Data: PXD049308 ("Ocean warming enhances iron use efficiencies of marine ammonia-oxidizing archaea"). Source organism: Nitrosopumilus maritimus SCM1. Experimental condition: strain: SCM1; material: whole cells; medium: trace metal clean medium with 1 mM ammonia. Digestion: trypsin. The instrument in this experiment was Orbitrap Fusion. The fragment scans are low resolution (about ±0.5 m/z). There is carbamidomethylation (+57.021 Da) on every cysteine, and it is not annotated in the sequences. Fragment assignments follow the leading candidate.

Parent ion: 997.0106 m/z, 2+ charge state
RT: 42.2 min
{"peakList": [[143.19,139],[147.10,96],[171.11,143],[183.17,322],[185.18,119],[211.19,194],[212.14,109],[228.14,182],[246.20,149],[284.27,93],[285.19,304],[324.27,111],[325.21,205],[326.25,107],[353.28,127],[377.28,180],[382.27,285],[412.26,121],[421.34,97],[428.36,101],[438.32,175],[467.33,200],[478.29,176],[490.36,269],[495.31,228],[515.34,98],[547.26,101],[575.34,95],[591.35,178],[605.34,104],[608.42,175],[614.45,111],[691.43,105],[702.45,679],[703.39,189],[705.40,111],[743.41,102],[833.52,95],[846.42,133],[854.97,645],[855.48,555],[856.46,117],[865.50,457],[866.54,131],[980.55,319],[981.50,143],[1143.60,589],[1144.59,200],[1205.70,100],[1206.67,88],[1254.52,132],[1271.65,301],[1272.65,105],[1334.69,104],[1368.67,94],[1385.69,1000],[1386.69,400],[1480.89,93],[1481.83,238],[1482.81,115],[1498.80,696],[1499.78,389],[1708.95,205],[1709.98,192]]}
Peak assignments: 1385.69: y11+; 1498.80: y12+; 702.45: y6+; 854.97: y14++; 1143.60: y9+; 865.50: y7+; 1386.69: y11+ isotope; 1499.78: y12+ isotope; 980.55: y8+; 285.19: b3+; 1271.65: y10+; 382.27: b4+; 490.36: y4+; 1481.83: y12-NH3+; 495.31: b5+; 1708.95: y14+; 1144.59: y9+ isotope; 467.33: a5+; 1709.98: y14+ isotope; 703.39: y6+ isotope; 228.14: y2-H2O+; 377.28: y3+; 591.35: b6-NH3+; 478.29: b5-NH3+; 608.42: b6+; 246.20: y2+; 981.50: y8+ isotope; 171.11: b2+; 143.19: a2+; 866.54: y7+ isotope; 1482.81: y12-NH3+ isotope; 705.40: b7-NH3+; 1272.65: y10+ isotope; 605.34: y5+; 147.10: y1+; 833.52: b8-NH3+; 1368.67: y11-NH3+
Proposed sequence: GINPILNQYDYPDLMVK
Posterior probability: 0.99
Modifications: none
Backbone bonds with an ion: 15 of 16
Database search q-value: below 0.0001
Source protein: Adenylate/guanylate cyclase (Nmar_0850, A9A1B1)
Position in protein: 172-188
Protein's organism: Nitrosopumilus maritimus
Observed mass: 1992.007 Da
Order not shown by the fragments: G1-I2